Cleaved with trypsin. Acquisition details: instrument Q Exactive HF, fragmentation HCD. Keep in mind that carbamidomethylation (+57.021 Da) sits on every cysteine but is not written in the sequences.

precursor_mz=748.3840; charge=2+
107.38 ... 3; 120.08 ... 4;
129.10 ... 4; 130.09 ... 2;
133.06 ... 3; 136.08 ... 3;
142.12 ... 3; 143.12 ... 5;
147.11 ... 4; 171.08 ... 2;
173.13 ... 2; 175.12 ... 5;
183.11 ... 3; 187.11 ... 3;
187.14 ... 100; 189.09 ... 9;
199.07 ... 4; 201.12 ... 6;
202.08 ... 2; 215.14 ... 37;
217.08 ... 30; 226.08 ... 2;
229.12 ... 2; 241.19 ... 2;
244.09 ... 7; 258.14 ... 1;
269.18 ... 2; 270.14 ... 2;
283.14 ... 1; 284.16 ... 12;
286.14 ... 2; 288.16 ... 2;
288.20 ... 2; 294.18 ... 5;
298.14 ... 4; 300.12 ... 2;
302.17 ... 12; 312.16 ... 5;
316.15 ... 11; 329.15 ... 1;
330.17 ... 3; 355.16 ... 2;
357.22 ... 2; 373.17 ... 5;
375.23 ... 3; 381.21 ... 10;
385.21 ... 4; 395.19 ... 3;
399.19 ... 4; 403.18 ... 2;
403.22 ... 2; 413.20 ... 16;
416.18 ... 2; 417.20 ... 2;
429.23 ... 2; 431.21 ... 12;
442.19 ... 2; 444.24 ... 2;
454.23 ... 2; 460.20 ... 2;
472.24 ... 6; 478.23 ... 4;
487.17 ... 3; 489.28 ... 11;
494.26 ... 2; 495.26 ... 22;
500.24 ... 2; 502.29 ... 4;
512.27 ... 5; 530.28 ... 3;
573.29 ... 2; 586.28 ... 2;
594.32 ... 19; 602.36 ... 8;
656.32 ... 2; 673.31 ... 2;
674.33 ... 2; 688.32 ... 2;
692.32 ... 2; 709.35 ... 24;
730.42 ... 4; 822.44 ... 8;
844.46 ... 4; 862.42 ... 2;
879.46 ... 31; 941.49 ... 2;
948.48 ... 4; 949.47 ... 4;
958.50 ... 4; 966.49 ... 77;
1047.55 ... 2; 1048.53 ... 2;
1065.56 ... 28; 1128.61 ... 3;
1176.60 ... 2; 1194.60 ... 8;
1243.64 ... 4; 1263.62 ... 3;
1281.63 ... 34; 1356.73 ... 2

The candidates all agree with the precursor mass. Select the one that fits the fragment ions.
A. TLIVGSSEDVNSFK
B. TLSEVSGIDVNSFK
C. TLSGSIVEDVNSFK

B
Matches among the b and y ions: 8 for A, 17 for B and 10 for C.

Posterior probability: 99%
Interpreted peaks: 187.14 = a2, 966.49 = y9, 215.14 = b2, 1281.63 = y12, 879.46 = y8, 217.08 = int. SE, 1065.56 = y10, 709.35 = y6, 495.26 = y4, 594.32 = y5, 413.20 = b4-H2O, 284.16 = b3-H2O, 431.21 = b4, 302.17 = b3, 316.15 = int. SEV, 381.21 = y3, 189.09 = int. SE-CO, 1194.60 = y11, 822.44 = y7, 201.12 = int. LS, 294.18 = y2, 373.17 = int. EVSG, 312.16 = int. LSE-H2O, 512.27 = b5-H2O, 949.47 = y9-NH3, 298.14 = int. SEV-H2O, 478.23 = y4-NH3, 948.48 = y9-H2O, 147.11 = y1, 120.08 = immonium F, 199.07 = int. SE-H2O, 129.10 = y1-H2O, 502.29 = a5, 187.11 = int. VS, 530.28 = b5, 183.11 = int. LS-H2O, 1263.62 = y12-H2O, 330.17 = int. LSE, 286.14 = int. GID, 692.32 = y6-NH3, 403.22 = a4, 130.09 = y1-NH3, 1047.55 = y10-H2O, 1048.53 = y10-NH3, 202.08 = int. NS, 229.12 = int. EV, 429.23 = int. LSEV, 862.42 = y8-NH3, 674.33 = b7, 173.13 = int. LS-CO, 416.18 = int. DVNS, 258.14 = int. SGI, 329.15 = int. DVN